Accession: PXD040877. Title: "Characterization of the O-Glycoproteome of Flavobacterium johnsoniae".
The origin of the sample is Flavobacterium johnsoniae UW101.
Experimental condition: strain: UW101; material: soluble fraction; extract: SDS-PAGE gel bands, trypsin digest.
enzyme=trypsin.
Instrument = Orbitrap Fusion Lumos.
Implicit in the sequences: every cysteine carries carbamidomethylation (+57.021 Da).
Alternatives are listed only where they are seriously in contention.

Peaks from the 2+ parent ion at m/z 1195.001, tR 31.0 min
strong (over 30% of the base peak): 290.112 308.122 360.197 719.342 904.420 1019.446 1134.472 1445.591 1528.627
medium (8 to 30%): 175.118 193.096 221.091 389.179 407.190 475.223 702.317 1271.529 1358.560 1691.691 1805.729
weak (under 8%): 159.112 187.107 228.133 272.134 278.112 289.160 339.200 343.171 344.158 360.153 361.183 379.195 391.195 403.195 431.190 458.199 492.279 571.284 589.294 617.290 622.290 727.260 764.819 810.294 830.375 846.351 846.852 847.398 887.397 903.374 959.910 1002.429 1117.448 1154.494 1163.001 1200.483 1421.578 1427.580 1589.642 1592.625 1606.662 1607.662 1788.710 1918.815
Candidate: GYSVLNYM(ox)SSHDDGQPFDANR
Estimated confidence: 0.99
Modified residues: oxidation on M8 | Elemental formula: C101H145N29O37S | Calculated monoisotopic mass: 2388.0077 Da | Bonds covered: 17 of 20 | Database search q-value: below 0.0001 | Organism: Flavobacterium johnsoniae | Residues whose order the peaks leave open: G1-Y2, L5-Y7
Fragment assignments: {"159.112": "SV-CO internal", "175.118": "y1", "187.107": "SV internal", "193.096": "a2", "221.091": "b2", "228.133": "LN internal", "272.134": "y2-NH3", "278.112": "NY internal", "289.160": "y2", "290.112": "b3-H2O", "308.122": "b3", "343.171": "y3-NH3", "360.153": "PFD internal", "360.197": "y3", "379.195": "a4", "389.179": "b4-H2O", "391.195": "LNY internal", "407.190": "b4", "431.190": "PFDA internal", "458.199": "y4-NH3", "475.223": "y4", "617.290": "b6-NH3", "622.290": "y5", "702.317": "y6-NH3", "719.342": "y6", "830.375": "y7-NH3", "847.398": "y7", "887.397": "y8-NH3", "904.420": "y8", "1002.429": "y9-NH3", "1019.446": "y9", "1117.448": "y10-NH3", "1134.472": "y10", "1163.001": "p-CH4SO^2", "1271.529": "y11", "1358.560": "y12", "1421.578": "b13-CH4SO", "1427.580": "y13-H2O", "1445.591": "y13", "1528.627": "y14-CH4SO", "1592.625": "y14", "1606.662": "b15-CH4SO", "1607.662": "b15-CH4SO isotope", "1691.691": "y15-CH4SO", "1805.729": "y16-CH4SO", "1918.815": "y17-CH4SO"}